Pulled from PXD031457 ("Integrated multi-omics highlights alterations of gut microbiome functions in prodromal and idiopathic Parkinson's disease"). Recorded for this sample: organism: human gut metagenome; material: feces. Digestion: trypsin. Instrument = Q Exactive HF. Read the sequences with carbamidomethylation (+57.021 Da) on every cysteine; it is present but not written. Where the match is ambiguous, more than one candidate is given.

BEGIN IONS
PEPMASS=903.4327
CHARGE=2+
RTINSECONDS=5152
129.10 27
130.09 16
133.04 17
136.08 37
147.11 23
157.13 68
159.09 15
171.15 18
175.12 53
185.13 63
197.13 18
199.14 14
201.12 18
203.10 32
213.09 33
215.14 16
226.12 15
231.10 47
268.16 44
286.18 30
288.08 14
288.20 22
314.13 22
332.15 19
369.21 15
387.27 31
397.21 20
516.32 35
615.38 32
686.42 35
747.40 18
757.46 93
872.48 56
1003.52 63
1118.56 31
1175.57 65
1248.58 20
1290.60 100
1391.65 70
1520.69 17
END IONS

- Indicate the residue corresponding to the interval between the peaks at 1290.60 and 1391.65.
  The step is 101.05; threonine (T) has residue mass 101.05 and matches it.

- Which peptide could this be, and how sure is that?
  ALTETN(deam)GDMDAAVEVLR
Match confidence: 0.99
Close rivals: none found

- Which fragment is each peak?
  175.12,y1
288.20,y2
387.27,y3
516.32,y4
615.38,y5
686.42,y6
757.46,y7
872.48,y8
1003.52,y9
1118.56,y10
1175.57,y11
1290.60,y12
1391.65,y13
1520.69,y14
185.13,b2
286.18,b3
268.16,b3-18
397.21,b4-18
157.13,a2
197.13,internal LT-18
203.10,internal TE-28
213.09,internal TE-18
215.14,internal LT
231.10,internal TE
288.08,internal N(deam)GD
314.13,internal TET-18
332.15,internal TET

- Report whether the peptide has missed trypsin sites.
  No missed cleavages.

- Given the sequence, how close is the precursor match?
  The error is -0.2 ppm, given a calculated m/z of 903.4329.